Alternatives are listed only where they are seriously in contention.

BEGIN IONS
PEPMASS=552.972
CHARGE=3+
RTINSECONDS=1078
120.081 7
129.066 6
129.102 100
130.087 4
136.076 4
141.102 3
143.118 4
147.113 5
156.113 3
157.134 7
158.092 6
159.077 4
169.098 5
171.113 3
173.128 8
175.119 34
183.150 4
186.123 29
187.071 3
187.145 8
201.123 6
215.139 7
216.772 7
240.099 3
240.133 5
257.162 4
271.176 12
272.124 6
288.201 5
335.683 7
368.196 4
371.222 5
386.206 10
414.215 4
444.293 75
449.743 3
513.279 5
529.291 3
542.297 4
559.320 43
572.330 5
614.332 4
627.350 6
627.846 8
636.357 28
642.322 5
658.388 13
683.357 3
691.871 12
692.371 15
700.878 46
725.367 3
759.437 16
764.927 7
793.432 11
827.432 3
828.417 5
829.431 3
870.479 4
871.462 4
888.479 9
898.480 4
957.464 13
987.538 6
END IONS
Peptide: AGKEQRVETVDGVLR, probability 99%
PTMs: none | Formula: C69H121N23O24 | Calculated mass: 1655.8955 Da | Cleavages seen: 13 of 14 | Protein: ATP citrate synthase (AA0117_g249, A0A177DSJ7) | Neutral mass: 1655.894 Da | Order not shown by the fragments: G12-V13
Fragment annotation: {"175.12": "y1", "288.20": "y2", "444.29": "y4", "559.32": "y5", "658.39": "y6", "759.44": "y7", "888.48": "y8", "987.54": "y9", "572.33": "y10(2+)", "636.36": "y11(2+)", "700.88": "y12(2+)", "764.93": "y13(2+)", "793.43": "y14(2+)", "529.29": "y14(3+)", "129.07": "b2", "257.16": "b3", "386.21": "b4", "335.68": "b6(2+)", "898.48": "b8", "449.74": "b8(2+)", "158.09": "y1-NH3", "271.18": "y2-NH3", "542.30": "y5-NH3", "371.22": "y7-H2O(2+)", "870.48": "y8-H2O", "871.46": "y8-NH3", "627.35": "y11-H2O(2+)", "627.85": "y11-NH3(2+)", "691.87": "y12-H2O(2+)", "692.37": "y12-NH3(2+)", "240.13": "b3-NH3", "120.08": "b3-H2O(2+)", "368.20": "b4-H2O", "173.13": "TV-CO internal", "186.12": "GK internal", "201.12": "TV internal", "272.12": "VDG internal", "513.28": "EQRV internal"}

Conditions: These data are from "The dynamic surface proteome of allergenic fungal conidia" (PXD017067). For digestion, trypsin was used. Instrument = Q Exactive.